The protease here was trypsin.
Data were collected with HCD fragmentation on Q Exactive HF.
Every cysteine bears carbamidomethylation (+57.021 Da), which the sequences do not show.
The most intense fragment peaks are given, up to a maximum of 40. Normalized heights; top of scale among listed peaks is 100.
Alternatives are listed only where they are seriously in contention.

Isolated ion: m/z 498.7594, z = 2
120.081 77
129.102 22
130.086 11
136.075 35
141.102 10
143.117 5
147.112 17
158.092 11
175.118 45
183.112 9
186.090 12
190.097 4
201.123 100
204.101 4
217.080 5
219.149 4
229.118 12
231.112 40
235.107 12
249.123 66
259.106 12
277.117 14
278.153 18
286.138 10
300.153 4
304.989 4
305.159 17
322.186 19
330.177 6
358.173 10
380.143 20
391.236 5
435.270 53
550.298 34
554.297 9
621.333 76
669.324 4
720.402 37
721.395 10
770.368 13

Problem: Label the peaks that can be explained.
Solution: 175.118: y1 +R, 322.186: y2 +F, 435.270: y3 +I, 550.298: y4 +D, 621.333: y5 +A, 720.402: y6 +V, 277.117: b2 +EF, 158.092: y1-NH3, 305.159: y2-NH3, 259.106: b2-H2O, 358.173: b3-H2O, 249.123: a2, 201.123: internal-DI-CO, 229.118: internal-DI, 286.138: internal-VAD, 300.153: internal-ADI, 120.081: F immonium

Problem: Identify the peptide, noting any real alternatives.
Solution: EFVADIFR, 0.99

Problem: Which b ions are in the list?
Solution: b2.

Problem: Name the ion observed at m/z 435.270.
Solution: m/z 435.270 is y3: the last 3 residues (IFR), charge 1+.